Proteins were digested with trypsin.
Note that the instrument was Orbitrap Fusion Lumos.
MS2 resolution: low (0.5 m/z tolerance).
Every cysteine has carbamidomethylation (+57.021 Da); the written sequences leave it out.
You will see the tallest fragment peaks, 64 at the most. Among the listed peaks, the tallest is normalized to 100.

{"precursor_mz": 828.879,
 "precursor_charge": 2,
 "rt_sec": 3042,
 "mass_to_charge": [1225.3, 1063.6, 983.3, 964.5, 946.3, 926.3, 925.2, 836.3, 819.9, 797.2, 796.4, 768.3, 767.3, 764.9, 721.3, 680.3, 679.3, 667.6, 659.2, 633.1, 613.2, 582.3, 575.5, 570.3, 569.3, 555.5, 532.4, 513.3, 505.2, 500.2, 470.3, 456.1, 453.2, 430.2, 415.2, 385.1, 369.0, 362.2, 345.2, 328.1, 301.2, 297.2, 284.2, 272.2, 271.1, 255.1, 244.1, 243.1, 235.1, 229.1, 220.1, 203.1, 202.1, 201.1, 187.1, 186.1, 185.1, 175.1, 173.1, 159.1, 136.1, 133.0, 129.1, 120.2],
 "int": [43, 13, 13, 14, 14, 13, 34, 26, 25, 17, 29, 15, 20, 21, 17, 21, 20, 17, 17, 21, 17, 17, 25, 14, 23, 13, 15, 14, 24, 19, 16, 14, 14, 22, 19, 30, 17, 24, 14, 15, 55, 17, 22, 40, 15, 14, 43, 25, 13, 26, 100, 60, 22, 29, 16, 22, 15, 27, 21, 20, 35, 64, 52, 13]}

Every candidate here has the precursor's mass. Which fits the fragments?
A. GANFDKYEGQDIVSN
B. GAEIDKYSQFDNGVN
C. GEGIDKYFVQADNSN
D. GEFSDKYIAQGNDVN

Best fit: A
Tally of matched b and y ions: 12 for A, 4 for B, 7 for C and 4 for D.

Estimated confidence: 99%
Labelled peaks:
imm F: 120.2
b2: 129.1
y1: 133.0
imm Y: 136.1
y2-NH3: 203.1
y2: 220.1
b3: 243.1
y3-H2O: 301.2
a4: 362.2
y4-NH3: 415.2
b5: 505.2
b6: 633.1
y13++: 764.9
b7: 796.4
b7 iso1: 797.2
precursor-H2O++: 819.9